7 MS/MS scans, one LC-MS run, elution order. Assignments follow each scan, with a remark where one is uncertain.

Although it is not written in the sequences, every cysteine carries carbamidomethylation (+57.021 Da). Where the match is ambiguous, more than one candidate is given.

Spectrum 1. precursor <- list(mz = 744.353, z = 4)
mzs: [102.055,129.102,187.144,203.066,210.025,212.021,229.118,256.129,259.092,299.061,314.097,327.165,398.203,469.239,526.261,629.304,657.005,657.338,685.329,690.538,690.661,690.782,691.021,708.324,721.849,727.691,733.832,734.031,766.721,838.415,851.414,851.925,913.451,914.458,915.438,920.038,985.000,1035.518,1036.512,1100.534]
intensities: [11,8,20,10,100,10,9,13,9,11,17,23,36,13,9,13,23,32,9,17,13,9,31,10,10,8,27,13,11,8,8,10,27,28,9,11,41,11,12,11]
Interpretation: DSEEDVVETPAVSHDEHTHQEIKGRK picked at isotope +2
Chance of being right: 0.60
Explained peaks: 102.055: imm. E, 129.102: y1-H2O, 203.066: b2, 314.097: b3-H2O, 657.005: y17^3+, 657.338: y17^3+ iso1, 766.721: y20^3+, 851.414: y14^2+, 985.000: y17^2+, 1035.518: y18^2+

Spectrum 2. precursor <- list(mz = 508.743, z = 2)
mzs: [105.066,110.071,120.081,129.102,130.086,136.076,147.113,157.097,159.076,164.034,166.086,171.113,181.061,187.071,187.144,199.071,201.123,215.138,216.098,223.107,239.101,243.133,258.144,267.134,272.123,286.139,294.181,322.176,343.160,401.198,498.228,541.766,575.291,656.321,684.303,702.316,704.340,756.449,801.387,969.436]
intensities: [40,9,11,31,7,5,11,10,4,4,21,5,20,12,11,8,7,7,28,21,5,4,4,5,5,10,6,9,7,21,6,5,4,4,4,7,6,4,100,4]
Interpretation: SQPERDWV
Chance of being right: 0.55
Explained peaks: 199.071: b2-NH3, 216.098: b2, 401.198: y6^2+, 498.228: int PERD, 575.291: y4, 704.340: y5, 801.387: y6

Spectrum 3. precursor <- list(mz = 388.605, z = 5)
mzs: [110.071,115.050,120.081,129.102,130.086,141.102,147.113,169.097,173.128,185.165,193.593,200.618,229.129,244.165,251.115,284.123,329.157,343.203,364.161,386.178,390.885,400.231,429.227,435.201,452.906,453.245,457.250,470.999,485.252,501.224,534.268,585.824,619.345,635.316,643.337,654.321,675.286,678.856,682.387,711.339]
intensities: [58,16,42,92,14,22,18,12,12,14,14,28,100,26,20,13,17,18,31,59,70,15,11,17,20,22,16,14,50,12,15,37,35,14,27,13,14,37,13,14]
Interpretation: GGDRVPADLRIISSHGCK picked at isotope +1
Chance of being right: 0.99
Modified residues: only the fixed ones; Theoretical neutral mass: 1936.9901 Da; Explained intensity: 61%
Explained peaks: 110.071: imm. H, 115.050: b2, 129.102: y1-H2O, 130.086: y1-NH3, 141.102: int PA-CO, 147.113: y1, 169.097: int PA, 193.593: b4^2+, 251.115: y4^2+, 284.123: int PAD, 329.157: int GDR, 364.161: y3, 386.178: b4, 390.885: y10^3+, 429.227: y11^3+, 452.906: y12^3+, 485.252: precursor^4+, 501.224: y4, 585.824: y10^2+, 643.337: y11^2+, 675.286: y6, 678.856: y12^2+

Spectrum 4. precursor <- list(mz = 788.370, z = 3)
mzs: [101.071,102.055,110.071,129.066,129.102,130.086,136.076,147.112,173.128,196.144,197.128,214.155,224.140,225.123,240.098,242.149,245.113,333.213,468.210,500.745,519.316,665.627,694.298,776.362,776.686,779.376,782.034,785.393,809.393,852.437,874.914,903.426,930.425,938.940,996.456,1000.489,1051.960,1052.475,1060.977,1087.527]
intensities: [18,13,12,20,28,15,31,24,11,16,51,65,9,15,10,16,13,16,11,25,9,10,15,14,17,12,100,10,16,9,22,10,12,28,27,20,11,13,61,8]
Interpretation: QIEDQMTRLCSPSCHSVSVK picked at isotope +1
Chance of being right: 0.99
Modified residues: only the fixed ones; Theoretical neutral mass: 2361.0875 Da; Explained intensity: 69%
Explained peaks: 101.071: a1, 102.055: imm. E, 110.071: imm. H, 129.102: y1-H2O, 130.086: y1-NH3, 147.112: y1, 214.155: a2, 224.140: b2-H2O, 225.123: b2-NH3, 242.149: b2, 333.213: y3, 468.210: b4-H2O, 500.745: y9^2+, 519.316: y5, 782.034: precursor-H2O^3+, 809.393: y14^2+, 874.914: y15^2+, 903.426: y8, 930.425: y16-NH3^2+, 938.940: y16^2+, 996.456: y17^2+, 1000.489: y9, 1060.977: y18^2+, 1087.527: y10

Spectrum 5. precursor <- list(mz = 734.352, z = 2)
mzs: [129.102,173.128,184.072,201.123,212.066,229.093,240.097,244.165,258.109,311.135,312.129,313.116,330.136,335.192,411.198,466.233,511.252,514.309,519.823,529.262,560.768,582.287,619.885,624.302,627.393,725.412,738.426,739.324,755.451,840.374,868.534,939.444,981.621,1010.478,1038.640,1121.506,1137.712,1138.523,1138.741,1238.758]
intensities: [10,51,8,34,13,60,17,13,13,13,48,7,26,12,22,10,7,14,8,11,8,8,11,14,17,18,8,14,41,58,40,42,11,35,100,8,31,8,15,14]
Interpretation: SLEQAVTDSAMTSK
Chance of being right: 0.99
Modified residues: none; Theoretical neutral mass: 1466.6923 Da; Explained intensity: 35%
Explained peaks: 129.102: y1-H2O, 173.128: a2, 201.123: b2, 335.192: y3, 466.233: y4, 511.252: b5-H2O, 529.262: b5, 560.768: y11-H2O^2+, 624.302: y6, 739.324: y7, 840.374: y8, 939.444: y9, 1010.478: y10, 1121.506: y11-NH3

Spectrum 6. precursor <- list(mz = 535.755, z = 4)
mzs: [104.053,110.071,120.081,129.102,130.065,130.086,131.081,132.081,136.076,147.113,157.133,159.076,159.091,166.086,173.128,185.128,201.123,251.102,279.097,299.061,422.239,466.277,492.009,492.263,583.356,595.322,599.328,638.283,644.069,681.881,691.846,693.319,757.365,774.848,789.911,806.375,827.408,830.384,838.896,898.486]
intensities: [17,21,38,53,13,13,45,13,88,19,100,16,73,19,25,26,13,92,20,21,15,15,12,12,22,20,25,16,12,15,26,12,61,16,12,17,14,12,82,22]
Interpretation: ALDYYMLRNGDTMEYRK picked at isotope +1
Chance of being right: 0.99
Modified residues: none; Theoretical neutral mass: 2137.9925 Da; Explained intensity: 57%
Explained peaks: 104.053: imm. M, 129.102: y1-H2O, 130.086: y1-NH3, 136.076: imm. Y, 147.113: y1, 157.133: a2, 185.128: b2, 251.102: int DY-CO, 279.097: int DY, 466.277: y3, 595.322: y4, 691.846: y11^2+, 757.365: y12^2+, 827.408: y6, 830.384: y13-NH3^2+, 838.896: y13^2+

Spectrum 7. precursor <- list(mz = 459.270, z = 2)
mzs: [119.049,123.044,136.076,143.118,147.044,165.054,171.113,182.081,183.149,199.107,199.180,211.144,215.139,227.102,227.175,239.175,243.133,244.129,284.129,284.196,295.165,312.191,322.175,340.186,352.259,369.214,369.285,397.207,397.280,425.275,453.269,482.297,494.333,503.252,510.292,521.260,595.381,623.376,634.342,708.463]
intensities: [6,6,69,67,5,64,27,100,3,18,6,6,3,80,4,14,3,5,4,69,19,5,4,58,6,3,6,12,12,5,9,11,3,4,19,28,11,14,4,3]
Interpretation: no confident match

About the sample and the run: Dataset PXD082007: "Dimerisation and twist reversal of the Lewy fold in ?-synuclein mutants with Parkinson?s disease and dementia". The sample was obtained from Homo sapiens. The sample: material: brain; extract: sarkosyl-insoluble fraction; method: label-free LC-MS/MS, Q Exactive Plus. enzyme=trypsin. Fragmentation by HCD.